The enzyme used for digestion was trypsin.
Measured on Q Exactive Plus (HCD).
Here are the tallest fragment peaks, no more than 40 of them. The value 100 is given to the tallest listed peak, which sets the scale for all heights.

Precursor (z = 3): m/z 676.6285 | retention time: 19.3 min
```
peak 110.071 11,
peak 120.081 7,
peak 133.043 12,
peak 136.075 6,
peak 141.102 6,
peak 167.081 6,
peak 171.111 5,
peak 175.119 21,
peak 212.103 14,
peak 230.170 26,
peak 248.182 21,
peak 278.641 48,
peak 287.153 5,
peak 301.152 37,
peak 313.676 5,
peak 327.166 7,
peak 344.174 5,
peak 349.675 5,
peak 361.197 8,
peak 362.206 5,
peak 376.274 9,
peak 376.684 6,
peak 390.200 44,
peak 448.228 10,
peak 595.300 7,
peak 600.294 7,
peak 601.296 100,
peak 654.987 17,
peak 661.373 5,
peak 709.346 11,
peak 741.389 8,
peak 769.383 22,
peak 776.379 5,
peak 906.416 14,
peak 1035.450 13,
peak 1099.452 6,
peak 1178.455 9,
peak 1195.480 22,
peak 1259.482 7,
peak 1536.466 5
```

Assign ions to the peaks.
mz,ion
175.12,y_1
361.20,y_2
448.23,y_3
595.30,y_4
709.35,y_5
1099.45,y_8
1259.48,y_9
390.20,b_1
601.30,b_3
769.38,b_5
344.17,y_2-NH3
906.42,y_7-CH4SO
362.21,a_1
741.39,a_5
212.10,internal PN
120.08,immonium F
133.04,immonium C(cam)
230.17,whole tag

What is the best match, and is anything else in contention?
[+229.1629]-C[+57.0215]PNPAC[+57.0215]ENM[+15.9949]NFSWR, probability 99%

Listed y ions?
y1, y2, y3, y4, y5, y8 and y9.

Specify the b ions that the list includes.
b1, b3 and b5.